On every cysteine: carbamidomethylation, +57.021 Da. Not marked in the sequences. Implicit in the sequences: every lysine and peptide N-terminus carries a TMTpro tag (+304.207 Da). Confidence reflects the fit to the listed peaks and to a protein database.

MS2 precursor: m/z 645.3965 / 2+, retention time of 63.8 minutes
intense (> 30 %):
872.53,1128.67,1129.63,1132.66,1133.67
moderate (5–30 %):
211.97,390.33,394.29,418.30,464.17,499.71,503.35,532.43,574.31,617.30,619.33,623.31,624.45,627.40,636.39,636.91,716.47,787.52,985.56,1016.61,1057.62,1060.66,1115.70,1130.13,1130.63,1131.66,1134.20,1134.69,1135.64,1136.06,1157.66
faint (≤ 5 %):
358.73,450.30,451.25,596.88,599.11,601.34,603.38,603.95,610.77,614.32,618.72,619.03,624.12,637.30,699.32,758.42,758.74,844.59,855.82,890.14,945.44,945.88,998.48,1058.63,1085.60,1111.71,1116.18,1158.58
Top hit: LNIAAGTAVR
Confidence: 99%
PTMs: only the fixed ones
Chemical formula: C50[13C]7H101N15[15N]2O16
Calculated mass: 1288.7788 Da
Intensity explained: 27%
Backbone bonds with an ion: 8 of 9
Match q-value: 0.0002
Source protein: Urease subunit beta (ureB, A0A291Q1B3)
Location: 73-82
Neutral mass: 1288.778 Da
Residues whose order the peaks leave open: I3-A4
What each peak is:
390.33  a(1)
418.30  b(1)
503.35  y(5)
532.43  b(2)
574.31  y(6)
636.39  parent-H2O++
716.47  b(4)
758.42  y(8)
787.52  b(5)
844.59  b(6)
872.53  y(9)
945.44  b(7)
1016.61  b(8)
1115.70  b(9)

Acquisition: The sample was sourced from Streptomyces formicae. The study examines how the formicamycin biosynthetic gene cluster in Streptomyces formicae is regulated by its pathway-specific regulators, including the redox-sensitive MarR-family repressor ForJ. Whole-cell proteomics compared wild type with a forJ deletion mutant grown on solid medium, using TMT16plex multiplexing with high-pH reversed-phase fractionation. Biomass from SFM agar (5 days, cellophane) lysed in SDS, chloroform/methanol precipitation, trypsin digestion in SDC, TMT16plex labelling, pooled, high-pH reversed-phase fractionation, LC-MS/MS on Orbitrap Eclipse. Experimental condition: material: whole-cell biomass; medium: SFM agar; time: 5 days growth. Peptides were produced with trypsin as the protease. Data were collected with CID fragmentation on Orbitrap Eclipse. Fragment tolerance: 0.5 m/z.